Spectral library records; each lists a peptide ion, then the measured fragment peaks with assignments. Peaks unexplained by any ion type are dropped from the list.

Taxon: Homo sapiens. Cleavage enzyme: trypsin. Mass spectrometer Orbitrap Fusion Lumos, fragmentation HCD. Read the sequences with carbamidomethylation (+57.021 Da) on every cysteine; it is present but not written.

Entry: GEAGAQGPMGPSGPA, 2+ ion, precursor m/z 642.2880
127.087	159	internal GP-CO
155.082	245	internal GP
159.077	83	a2
187.072	221	b2
187.108	999	y2
200.103	83	internal AQ
226.119	139	y3-H2O
244.129	394	y3
258.109	137	b3
283.140	90	internal QGP
299.135	72	internal GPSG
315.130	97	b4
368.157	75	b5-H2O
386.167	109	b5
428.214	330	y5
485.236	460	y6
527.231	75	internal PMGPSG
713.332	192	y8
770.352	370	y9
856.362	75	b10
1097.471	79	b13
Match confidence: 0.99